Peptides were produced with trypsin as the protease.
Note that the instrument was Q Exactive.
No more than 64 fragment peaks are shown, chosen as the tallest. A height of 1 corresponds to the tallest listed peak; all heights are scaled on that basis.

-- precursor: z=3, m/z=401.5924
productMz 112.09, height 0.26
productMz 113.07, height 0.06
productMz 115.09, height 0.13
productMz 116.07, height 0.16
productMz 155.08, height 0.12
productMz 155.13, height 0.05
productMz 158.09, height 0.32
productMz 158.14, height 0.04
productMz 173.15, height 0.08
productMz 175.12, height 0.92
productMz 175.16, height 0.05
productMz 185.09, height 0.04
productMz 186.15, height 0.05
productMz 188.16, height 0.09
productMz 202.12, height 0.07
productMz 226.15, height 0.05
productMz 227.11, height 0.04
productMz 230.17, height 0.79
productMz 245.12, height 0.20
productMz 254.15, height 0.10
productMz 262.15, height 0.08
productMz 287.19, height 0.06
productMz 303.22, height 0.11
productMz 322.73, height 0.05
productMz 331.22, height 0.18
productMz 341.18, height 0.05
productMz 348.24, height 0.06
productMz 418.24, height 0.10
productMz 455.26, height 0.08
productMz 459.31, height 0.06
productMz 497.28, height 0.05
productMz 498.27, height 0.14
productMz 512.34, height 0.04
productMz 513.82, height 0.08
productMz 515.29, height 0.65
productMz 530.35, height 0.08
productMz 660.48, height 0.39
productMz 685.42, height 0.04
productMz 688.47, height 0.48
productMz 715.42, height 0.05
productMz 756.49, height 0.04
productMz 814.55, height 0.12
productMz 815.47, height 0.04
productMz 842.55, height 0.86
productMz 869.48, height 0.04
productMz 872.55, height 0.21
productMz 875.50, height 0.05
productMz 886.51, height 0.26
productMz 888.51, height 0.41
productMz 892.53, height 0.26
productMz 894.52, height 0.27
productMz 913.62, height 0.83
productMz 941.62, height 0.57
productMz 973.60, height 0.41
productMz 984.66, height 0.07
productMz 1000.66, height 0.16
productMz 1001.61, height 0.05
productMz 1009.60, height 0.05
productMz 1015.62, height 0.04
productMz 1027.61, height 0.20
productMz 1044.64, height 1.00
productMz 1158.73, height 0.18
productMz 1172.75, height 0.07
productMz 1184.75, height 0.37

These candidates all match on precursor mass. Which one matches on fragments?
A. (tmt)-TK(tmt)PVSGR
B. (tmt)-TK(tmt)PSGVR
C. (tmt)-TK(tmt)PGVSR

C, that is, (tmt)-TK(tmt)PGVSR.

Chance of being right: 0.99
Fragment annotation: 112.09: R-17 immonium | 155.08: internal PG | 158.09: y1-17 | 175.12: y1 | 230.17: tag ion | 245.12: y2-17 | 254.15: internal PGV | 262.15: y2 | 303.22: a1 | 331.22: b1 | 341.18: internal PGVS | 418.24: y4 | 497.28: y5-18 | 498.27: y5-17 | 512.34: internal K(tmt)PG | 515.29: y5 | 660.48: a2 | 688.47: b2 | 814.55: a4 | 842.55: b4 | 872.55: y6 | 913.62: a5 | 941.62: b5